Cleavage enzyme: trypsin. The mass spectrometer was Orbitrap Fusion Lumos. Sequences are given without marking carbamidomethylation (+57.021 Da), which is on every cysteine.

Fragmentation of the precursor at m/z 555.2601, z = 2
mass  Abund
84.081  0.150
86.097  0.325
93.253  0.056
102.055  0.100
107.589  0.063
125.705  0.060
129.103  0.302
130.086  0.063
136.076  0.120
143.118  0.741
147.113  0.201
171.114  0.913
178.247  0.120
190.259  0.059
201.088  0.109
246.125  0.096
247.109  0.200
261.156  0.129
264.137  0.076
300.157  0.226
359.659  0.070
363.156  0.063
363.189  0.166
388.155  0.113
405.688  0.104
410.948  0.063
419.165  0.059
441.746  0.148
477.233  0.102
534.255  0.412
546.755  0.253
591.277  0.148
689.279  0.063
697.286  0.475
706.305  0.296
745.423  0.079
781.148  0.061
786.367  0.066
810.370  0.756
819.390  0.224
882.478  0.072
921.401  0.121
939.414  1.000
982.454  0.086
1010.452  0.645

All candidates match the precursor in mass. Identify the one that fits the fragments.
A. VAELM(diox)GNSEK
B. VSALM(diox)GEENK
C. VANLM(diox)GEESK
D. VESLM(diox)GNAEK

VAELM(diox)GNSEK, listed as A.

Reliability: 90%
Peak labels:
ion	m/z
y1	147.113
y3	363.189
y4	477.233
y5	534.255
y6	697.286
y7	810.370
y7^2	405.688
y8	939.414
y9	1010.452
b2	171.114
b3	300.157
y1-18	129.103
y1-17	130.086
y8-18	921.401
a2	143.118
p-17^2	546.755
internal AE	201.088
immonium K-17	84.081
immonium L/I	86.097
immonium E	102.055